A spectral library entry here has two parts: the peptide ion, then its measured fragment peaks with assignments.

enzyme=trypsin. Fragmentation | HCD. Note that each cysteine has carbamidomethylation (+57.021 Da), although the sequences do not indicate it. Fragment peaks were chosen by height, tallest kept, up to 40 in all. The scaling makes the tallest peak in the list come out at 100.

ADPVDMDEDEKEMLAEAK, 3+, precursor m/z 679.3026
169.134  100
827.353  70 = y14++
221.129  66
218.151  54 = y2
1108.549  39
617.615  35 = y16+++ isotope
791.399  34 = y7
312.156  33 = int(DPV)
157.134  32
310.178  32
249.124  32
876.893  31 = y15++
183.150  31
1147.556  30
159.077  28 = a2
617.277  28 = y16+++
1007.497  25
906.456  25
835.420  25
197.129  25
187.072  25 = b2
925.915  23 = y16++ isotope
418.232  22 = y4
704.307  22 = y12++
1008.515  19
662.365  18 = y6
925.419  17 = y16++
770.345  17 = y13++ isotope
706.370  16
371.230  16
586.766  16
769.838  15 = y13++
185.093  14
834.416  14
919.479  14 = y8
558.230  13
1172.518  13
705.365  13
802.297  13
381.213  13
Estimated confidence: high

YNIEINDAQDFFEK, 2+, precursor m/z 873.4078
278.114  100 = b2
687.349  60
235.108  48
1113.481  47 = y9
1226.564  40 = y10
989.513  32
207.113  30
988.507  28
1355.604  28 = y11
215.140  25
1102.601  24
788.395  22
346.178  20
884.425  20 = y7
729.391  19
187.144  19
1114.498  18
391.197  17 = b3
233.093  17
570.295  17 = y4
355.164  17
199.181  16
520.241  16 = b4
306.144  16
999.461  15
261.088  15 = b2-NH3
228.136  15
243.135  14
1352.676  13
1468.684  13 = y12
1265.661  12
1101.602  12
685.318  11 = y5
320.126  11
461.253  10
1439.700  10
689.362  10
278.150  10
357.177  10 = int(NIE)
200.139  9
Estimated confidence: high